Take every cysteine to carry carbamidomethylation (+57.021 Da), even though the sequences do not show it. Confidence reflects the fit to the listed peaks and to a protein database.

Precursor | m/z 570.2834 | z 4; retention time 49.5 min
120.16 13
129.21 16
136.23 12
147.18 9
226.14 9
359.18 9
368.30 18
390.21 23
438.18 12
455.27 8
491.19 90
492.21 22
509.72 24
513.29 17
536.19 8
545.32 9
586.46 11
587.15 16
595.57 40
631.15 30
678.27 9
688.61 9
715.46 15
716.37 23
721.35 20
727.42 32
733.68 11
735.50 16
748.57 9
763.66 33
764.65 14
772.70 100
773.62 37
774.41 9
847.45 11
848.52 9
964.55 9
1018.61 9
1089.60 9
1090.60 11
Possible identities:
* VFRIDTDGNAPKDNPFTGGEK: 99%
Modified residues: none
Formula: C99H152N28O34
Theoretical neutral mass: 2277.1026 Da
Explained peaks:
147.18	y1 +K
390.21	y4 +GGE
491.19	y5 +T
735.50	y7 +PF
368.30	y7++
595.57	y11++
716.37	y14++ +GNA
678.27	y19+++
727.42	y20+++ +F
847.45	b7
1018.61	b9 +GN
1089.60	b10 +A
545.32	b10++
772.70	b14++
586.46	y11-H2O++
763.66	b14-H2O++
631.15	y12++ or b5
715.46	b13++ or b6-NH3
964.55	y9 or b18-H2O++
120.16	imm. F
492.21	y5 M+1

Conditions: Sample source (organism): Methylorubrum extorquens PA1. Experimental condition: strain: PA1; material: bacterial cells; setting: in planta (Arabidopsis thaliana phyllosphere). The protease here was trypsin. The spectra come from Orbitrap Fusion, and fragmentation was by HCD. Fragment masses are of low resolution, good to about 0.5 m/z.